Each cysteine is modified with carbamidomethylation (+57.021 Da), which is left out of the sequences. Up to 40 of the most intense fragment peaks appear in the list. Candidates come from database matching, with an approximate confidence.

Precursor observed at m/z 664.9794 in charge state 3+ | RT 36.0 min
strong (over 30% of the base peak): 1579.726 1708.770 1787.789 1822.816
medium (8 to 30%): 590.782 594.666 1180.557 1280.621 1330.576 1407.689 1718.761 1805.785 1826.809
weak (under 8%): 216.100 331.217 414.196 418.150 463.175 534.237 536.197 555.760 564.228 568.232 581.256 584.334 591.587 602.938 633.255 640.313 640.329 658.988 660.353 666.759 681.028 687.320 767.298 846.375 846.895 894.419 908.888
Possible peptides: {"GLNEGDQVAYELEEDRR": 0.90}
Chemical formula: C82H129N25O33 | Explained intensity: 61% | Bonds covered: 7 of 16 | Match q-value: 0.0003 | Protein match: Cold shock protein (cspC, D9HP82) | Position in protein: 41-57 | Species: Caulobacter vibrioides
Annotated peaks: 331.217 y2, 1180.557 y9, 590.782 y9(2+), 640.313 y10(2+), 1407.689 y11, 1579.726 y13, 1708.770 y14, 1822.816 y15, 414.196 b4, 846.375 y14-NH3(2+), 1805.785 y15-NH3, 568.232 b6-H2O

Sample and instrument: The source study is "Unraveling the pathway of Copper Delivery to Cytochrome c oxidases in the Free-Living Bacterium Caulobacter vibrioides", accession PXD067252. Sample origin: Caulobacter vibrioides NA1000. Cleavage enzyme: trypsin. The instrument was timsTOF Pro.